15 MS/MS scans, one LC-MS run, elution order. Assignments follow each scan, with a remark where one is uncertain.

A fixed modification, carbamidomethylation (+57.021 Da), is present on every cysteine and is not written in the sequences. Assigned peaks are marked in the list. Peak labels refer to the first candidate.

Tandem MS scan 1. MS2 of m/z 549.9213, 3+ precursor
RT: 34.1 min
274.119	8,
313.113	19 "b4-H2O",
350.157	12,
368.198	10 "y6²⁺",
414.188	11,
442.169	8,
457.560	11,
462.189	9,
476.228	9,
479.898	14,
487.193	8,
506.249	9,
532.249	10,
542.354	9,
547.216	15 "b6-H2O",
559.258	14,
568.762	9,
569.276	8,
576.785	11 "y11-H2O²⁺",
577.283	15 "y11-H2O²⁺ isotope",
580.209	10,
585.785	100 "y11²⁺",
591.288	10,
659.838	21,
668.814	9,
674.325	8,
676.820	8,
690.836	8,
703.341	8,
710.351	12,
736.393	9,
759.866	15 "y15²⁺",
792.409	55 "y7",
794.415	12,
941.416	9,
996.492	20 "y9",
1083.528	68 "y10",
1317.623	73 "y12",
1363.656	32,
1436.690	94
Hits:
* EGGSFSSGFGNGRNFK - 90%
Modifications: none
Calculated monoisotopic mass: 1646.7437 Da
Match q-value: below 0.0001
Species: Flavobacterium johnsoniae
Neutral mass: 1646.742 Da

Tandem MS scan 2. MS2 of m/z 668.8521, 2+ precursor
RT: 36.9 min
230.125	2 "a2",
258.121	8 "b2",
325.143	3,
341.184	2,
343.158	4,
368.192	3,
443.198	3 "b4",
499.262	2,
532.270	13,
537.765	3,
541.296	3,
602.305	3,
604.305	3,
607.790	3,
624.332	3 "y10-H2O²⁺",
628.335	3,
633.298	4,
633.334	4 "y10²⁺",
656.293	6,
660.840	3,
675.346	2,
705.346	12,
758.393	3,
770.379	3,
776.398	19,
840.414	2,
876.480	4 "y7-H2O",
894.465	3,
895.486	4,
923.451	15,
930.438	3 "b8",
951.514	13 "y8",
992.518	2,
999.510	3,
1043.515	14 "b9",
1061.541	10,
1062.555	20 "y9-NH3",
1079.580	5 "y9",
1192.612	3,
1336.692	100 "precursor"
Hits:
* AWQGTKEEIFK - 99%
Modifications: none
Calculated monoisotopic mass: 1335.6823 Da
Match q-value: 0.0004
Species: Flavobacterium johnsoniae
Neutral mass: 1335.690 Da

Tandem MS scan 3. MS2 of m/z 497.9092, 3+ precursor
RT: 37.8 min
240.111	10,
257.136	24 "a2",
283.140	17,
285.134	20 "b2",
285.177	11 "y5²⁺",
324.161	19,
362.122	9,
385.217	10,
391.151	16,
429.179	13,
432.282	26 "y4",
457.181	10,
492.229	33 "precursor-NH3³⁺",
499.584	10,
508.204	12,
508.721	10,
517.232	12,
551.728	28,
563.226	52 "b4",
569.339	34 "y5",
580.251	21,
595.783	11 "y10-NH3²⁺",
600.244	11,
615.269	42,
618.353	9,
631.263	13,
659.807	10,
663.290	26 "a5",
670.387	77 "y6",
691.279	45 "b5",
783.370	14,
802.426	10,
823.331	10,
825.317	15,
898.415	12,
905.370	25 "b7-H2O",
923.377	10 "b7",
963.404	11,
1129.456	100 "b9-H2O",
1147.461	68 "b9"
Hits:
* HFYDQMTHSVVK - 99%
Modifications: none
Calculated monoisotopic mass: 1490.6976 Da
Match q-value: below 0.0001
Neutral mass: 1490.706 Da

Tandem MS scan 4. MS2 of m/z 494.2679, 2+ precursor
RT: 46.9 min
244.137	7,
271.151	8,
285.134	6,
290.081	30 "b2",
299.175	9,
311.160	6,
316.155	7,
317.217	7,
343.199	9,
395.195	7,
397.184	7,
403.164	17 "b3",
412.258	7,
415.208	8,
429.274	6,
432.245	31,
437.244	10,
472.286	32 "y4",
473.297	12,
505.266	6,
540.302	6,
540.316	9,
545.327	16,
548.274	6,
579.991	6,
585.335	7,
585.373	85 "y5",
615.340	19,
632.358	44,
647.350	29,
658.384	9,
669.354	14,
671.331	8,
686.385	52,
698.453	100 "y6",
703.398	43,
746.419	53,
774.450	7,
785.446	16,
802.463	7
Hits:
* CELISPIR - 90%
Modifications: only the fixed ones
Calculated monoisotopic mass: 986.5219 Da
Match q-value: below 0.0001
Species: Flavobacterium johnsoniae
Neutral mass: 986.521 Da

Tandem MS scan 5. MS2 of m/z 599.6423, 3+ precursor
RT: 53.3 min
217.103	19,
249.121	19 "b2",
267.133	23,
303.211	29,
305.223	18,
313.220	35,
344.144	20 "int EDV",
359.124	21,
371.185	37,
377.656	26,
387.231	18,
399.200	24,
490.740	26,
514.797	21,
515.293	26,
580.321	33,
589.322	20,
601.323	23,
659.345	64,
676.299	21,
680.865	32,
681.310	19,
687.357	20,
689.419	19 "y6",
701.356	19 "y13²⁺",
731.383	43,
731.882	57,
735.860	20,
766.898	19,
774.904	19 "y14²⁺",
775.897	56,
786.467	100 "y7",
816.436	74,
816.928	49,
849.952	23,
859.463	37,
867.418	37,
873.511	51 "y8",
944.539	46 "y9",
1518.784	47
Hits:
* TFFNEDVASPSVKVEK - 90%
Modifications: none
Calculated monoisotopic mass: 1795.8992 Da
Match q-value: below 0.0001
Species: Flavobacterium johnsoniae
Neutral mass: 1795.905 Da

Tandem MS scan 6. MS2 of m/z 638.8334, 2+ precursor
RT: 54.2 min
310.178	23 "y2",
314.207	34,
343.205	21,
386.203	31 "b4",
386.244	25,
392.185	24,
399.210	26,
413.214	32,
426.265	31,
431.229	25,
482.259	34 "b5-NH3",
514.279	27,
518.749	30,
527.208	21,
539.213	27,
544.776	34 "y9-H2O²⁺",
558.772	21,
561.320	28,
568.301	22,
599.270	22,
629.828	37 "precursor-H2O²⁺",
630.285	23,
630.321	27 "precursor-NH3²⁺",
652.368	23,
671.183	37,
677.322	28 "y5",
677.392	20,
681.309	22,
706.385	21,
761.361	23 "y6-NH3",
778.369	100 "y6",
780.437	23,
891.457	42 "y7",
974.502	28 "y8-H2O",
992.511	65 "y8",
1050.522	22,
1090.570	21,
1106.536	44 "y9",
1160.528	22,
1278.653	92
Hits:
* VANTLTYGFYK - 99%
Modifications: none
Calculated monoisotopic mass: 1275.6499 Da
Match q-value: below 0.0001
Neutral mass: 1275.652 Da

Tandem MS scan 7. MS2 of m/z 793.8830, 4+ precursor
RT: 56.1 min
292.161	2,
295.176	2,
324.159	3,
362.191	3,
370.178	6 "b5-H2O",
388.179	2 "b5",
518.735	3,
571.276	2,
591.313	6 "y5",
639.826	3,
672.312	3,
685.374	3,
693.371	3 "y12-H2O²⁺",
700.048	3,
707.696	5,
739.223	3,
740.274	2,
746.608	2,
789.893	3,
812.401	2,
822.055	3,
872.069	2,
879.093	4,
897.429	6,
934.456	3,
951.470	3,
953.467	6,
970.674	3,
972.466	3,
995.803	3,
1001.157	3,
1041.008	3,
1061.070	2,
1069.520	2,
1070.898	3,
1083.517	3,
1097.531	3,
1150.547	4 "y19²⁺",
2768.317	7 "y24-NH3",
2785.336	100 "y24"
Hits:
* TASGAPGPAYYQQQADYKIDVELDDKNSK - 60%
Neutral mass: 3171.503 Da

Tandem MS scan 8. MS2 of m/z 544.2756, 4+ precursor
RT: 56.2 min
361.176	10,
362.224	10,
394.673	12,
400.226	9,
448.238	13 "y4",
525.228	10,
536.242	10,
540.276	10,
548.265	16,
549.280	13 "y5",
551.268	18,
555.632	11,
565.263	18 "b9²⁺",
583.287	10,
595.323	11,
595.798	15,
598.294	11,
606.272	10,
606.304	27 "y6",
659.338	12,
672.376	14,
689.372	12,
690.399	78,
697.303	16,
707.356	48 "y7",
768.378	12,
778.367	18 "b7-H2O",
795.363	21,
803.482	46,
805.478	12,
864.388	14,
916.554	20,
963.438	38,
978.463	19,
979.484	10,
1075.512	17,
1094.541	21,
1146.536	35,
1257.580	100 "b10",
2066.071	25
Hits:
* GVTHYTHWFQPLTGTTAEK - 90%
Modifications: none
Calculated monoisotopic mass: 2173.0593 Da
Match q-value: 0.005
Neutral mass: 2173.073 Da

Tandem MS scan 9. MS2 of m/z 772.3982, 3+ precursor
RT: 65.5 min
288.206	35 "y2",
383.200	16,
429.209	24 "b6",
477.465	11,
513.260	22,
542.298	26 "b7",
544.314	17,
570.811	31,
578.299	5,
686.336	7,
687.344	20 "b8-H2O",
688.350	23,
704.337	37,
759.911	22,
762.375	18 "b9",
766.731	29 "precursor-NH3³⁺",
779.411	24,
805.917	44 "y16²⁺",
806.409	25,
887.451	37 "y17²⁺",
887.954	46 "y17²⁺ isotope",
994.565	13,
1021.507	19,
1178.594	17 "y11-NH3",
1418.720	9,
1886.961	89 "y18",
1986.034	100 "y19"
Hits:
* AGGGSVLYGSSAIGGSIHLNNDLR - 90%
Modifications: none
Calculated monoisotopic mass: 2314.1666 Da
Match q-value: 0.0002
Neutral mass: 2314.173 Da

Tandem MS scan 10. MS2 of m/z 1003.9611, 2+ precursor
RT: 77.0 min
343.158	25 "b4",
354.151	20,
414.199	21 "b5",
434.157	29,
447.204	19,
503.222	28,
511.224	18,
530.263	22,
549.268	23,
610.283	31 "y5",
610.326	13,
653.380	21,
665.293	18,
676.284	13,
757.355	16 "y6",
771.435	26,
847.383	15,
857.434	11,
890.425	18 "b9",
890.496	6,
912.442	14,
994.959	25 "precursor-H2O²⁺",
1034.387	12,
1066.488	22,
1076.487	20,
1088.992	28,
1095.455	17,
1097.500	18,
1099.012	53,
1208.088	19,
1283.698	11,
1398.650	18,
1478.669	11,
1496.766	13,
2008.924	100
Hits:
* VDAGADYVVTQMFFDNSK - 90%
Modifications: none
Calculated monoisotopic mass: 2005.9091 Da
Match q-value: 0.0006
Species: Flavobacterium johnsoniae
Neutral mass: 2005.908 Da

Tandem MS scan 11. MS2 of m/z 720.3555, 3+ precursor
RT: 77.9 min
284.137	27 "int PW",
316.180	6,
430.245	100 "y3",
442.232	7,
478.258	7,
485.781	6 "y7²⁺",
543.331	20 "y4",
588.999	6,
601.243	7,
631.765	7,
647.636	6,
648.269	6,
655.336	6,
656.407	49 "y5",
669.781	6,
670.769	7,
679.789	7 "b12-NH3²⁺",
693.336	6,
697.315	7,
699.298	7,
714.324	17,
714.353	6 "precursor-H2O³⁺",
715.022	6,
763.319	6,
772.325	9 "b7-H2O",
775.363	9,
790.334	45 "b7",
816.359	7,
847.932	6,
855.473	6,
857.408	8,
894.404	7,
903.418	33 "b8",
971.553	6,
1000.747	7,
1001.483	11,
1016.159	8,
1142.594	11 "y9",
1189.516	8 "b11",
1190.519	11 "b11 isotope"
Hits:
* KSEGDSWINGDWQLIPWK - 90%
Modifications: none
Calculated monoisotopic mass: 2158.0484 Da
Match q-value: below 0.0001
Species: Flavobacterium johnsoniae
Neutral mass: 2158.045 Da

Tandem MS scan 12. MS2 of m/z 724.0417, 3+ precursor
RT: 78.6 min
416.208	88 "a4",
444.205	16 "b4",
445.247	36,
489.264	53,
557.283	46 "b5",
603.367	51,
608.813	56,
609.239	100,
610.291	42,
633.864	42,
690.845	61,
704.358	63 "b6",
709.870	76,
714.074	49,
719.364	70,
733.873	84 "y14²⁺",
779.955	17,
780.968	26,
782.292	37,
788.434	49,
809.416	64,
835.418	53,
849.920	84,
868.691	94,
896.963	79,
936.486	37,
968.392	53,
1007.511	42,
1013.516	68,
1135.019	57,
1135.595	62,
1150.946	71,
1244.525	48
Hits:
* TDINLFSISGSVQNDLYGVK - 60%
Neutral mass: 2169.103 Da

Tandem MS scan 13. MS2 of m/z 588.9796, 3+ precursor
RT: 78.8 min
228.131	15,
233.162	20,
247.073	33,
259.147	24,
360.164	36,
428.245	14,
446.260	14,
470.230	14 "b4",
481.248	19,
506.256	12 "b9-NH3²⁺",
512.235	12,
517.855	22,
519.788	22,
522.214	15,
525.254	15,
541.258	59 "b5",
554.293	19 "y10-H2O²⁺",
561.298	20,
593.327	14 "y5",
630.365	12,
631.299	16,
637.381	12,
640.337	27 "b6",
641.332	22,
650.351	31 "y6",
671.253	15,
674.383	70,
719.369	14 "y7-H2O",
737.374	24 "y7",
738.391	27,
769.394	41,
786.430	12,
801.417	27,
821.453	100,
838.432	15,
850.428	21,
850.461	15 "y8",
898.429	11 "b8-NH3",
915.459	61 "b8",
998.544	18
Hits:
* KEPDAVQFLSGIFEGK - 90%
Modifications: none
Calculated monoisotopic mass: 1763.9094 Da
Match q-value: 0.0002
Species: Flavobacterium johnsoniae
Neutral mass: 1763.917 Da

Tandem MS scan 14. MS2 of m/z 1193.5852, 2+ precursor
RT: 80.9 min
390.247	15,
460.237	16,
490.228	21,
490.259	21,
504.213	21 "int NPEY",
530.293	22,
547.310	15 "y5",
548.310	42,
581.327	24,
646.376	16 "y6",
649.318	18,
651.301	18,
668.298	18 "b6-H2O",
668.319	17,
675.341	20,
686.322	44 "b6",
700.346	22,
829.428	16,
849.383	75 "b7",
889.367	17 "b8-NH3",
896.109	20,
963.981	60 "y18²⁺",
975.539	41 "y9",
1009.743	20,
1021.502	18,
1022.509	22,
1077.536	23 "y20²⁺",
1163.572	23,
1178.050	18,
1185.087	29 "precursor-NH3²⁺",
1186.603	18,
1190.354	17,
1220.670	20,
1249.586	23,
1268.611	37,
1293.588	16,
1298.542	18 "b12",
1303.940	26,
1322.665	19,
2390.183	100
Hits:
* TMINPEYGFGGMLTIDVGTLEK - 90%
Modifications: none
Calculated monoisotopic mass: 2385.1596 Da
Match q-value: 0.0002
Species: Flavobacterium johnsoniae
Neutral mass: 2385.156 Da

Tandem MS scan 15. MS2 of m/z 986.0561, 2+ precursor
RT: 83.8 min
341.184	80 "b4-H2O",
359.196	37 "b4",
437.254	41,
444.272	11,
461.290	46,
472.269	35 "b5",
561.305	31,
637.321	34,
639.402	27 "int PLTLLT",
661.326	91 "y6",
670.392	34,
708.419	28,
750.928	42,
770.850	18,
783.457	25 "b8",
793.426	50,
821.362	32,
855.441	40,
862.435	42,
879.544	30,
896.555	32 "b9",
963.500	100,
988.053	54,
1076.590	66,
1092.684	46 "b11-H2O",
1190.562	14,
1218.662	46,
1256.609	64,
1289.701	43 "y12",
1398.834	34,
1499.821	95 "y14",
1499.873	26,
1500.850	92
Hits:
* GSTIIPLTLLTSISIDNGR - 90%
Modifications: none
Calculated monoisotopic mass: 1970.1048 Da
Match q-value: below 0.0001
Species: Flavobacterium johnsoniae
Neutral mass: 1970.098 Da

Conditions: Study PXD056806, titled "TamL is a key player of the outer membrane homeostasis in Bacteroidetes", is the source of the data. Sampled organism(s): Flavobacterium johnsoniae. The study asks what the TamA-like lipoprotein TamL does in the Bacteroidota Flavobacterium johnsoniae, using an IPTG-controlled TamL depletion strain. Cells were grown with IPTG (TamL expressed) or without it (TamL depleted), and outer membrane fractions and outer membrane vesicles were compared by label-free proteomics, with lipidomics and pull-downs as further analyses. Sample details: medium: CYE medium. Digestion: trypsin. Spectra from timsTOF Pro.